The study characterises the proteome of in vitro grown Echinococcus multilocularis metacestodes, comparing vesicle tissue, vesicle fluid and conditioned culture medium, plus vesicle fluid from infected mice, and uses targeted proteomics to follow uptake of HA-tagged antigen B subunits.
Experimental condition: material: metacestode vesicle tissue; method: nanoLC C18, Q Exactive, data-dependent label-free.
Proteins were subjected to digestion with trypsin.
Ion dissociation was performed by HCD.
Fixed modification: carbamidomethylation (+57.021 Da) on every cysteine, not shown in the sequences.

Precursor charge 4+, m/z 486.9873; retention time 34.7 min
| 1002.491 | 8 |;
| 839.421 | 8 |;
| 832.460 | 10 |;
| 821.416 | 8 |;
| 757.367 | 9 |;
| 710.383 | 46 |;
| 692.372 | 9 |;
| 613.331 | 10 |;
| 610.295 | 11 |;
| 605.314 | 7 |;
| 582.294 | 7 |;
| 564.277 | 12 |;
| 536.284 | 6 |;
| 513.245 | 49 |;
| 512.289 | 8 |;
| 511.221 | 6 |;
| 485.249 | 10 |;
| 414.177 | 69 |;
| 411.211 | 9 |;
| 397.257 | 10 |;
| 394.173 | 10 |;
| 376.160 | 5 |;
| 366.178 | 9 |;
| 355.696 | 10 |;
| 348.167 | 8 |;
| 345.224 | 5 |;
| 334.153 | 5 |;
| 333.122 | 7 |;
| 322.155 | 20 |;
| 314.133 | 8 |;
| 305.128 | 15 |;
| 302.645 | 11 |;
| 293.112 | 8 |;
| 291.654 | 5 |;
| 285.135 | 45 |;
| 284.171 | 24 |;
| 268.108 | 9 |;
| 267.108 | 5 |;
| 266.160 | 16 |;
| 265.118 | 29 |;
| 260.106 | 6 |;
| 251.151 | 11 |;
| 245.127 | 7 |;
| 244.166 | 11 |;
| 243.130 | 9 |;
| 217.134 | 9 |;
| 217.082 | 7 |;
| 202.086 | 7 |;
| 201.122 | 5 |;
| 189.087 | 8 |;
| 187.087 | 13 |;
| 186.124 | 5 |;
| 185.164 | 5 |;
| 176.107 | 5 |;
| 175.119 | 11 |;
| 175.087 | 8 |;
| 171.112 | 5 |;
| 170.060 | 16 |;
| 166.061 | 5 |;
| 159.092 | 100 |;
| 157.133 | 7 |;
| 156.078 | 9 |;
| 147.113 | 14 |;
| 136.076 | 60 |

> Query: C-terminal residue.
Residue: lysine (K).

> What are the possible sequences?
FHEVPFWYEPTDLHK
Estimated probability: 99%

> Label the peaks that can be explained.
immonium Y at 136.076, y1 at 147.113, immonium W at 159.092, internal TD-CO at 189.087, internal TD at 217.082, internal PF-CO at 217.134, internal PF at 245.127, internal LH at 251.151, internal YE-CO at 265.118, y2-H2O at 266.160, internal HE at 267.108, y2 at 284.171, b2 at 285.135, internal YE at 293.112, internal PTD at 314.133, internal FW at 334.153, internal HEV-H2O at 348.167, y6^2 at 355.696, internal HEV at 366.178, y3 at 397.257, y7-H2O^2 at 411.211, b3 at 414.177, a4 at 485.249, b4 at 513.245, internal PTDLH at 564.277, b5 at 610.295, y5 at 613.331, y6-H2O at 692.372, y6 at 710.383, b6 at 757.367, y7-H2O at 821.416, y7 at 839.421, y8 at 1002.491

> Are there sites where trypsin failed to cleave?
No site was missed.

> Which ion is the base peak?
The peak at m/z 159.092 belongs to immonium W, i.e. the immonium ion of tryptophan.